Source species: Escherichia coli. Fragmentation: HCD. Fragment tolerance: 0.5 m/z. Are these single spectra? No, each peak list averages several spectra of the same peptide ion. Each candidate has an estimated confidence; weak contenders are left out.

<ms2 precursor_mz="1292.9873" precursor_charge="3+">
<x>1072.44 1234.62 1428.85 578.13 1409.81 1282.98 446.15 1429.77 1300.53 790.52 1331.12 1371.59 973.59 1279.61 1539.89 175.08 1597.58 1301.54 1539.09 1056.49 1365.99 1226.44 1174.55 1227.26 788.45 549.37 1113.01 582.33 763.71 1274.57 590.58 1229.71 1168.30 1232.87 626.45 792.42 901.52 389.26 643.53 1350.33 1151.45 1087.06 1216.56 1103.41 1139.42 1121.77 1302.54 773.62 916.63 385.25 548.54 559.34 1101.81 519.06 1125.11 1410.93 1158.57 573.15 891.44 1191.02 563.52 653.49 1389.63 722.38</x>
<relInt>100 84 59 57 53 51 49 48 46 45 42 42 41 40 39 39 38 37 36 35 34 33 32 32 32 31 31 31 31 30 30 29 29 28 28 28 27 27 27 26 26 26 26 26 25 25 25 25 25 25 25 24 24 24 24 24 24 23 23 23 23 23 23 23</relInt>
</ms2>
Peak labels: y1 +R at 175.08; y3 +LP at 385.25; y5 +ST at 573.15; y7 +SQ at 788.45; y8 +Q at 916.63; y9 +G at 973.59; y10 +Q at 1101.81; y11 +Q at 1229.71; y12 +A at 1300.53; y13 +A at 1371.59; y14 +G at 1428.85; y21²⁺ at 1072.44; y24²⁺ +PLN at 1234.62; b3 +LQF at 389.26; b12 at 1409.81; b20²⁺ at 1103.41; b21²⁺ +E at 1168.30; y12 isotope at 1301.54; b12 isotope at 1410.93; y14 isotope at 1429.77
Proposed peptide: LQFPQLNLDNLIPLNETANGENGAAQQGQSQSTLPR
Assignment confidence: 90%
Other possibilities: none found
Elemental formula: C165H266N50O58
Intensity explained: 38%
Cleavages seen: 16 of 35
Residues whose order the peaks leave open: L1-F3, P4-I12, P13-N15, E16-G20, S30-Q31, S32-T33, L34-P35